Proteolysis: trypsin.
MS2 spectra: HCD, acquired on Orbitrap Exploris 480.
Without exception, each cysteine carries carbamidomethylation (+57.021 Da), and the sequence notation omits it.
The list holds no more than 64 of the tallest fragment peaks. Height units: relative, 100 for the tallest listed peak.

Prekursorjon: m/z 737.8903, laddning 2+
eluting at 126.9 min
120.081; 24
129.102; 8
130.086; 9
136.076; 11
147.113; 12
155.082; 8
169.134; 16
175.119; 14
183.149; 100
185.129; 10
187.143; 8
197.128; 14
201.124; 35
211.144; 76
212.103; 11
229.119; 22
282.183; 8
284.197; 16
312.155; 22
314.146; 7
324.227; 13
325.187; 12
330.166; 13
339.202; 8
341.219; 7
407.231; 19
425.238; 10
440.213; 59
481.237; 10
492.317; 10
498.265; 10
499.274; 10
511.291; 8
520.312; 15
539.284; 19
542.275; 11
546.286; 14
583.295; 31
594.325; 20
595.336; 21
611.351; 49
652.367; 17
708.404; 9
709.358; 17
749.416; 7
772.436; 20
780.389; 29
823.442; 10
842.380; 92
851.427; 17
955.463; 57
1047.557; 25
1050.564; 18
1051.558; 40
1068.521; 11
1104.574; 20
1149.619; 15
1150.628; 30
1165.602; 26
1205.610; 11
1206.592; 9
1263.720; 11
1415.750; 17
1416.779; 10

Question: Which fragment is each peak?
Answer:
mz,ion
175.119,y1 +R
542.275,y4 +FYG
842.380,y7 +GQD
955.463,y8 +I
1165.602,y10 +PL
407.231,b4
520.312,b5 +L
282.183,a3
492.317,a5
284.197,int. LIG
324.227,int. PLI
120.081,immonium F
136.076,immonium Y

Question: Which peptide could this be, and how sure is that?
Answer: [Gln->pyro-Glu]-QVVPLIGQDFYGR, probability 99%

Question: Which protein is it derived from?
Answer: Fucose uptake protein (fucU, Q1MM22, Rhizobium johnstonii), residues 102 to 114; number of other genes with the same peptide: 10.

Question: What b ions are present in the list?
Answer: b4 and b5.

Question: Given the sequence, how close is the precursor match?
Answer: The computed m/z is 737.8881; the error is therefore +3.0 ppm.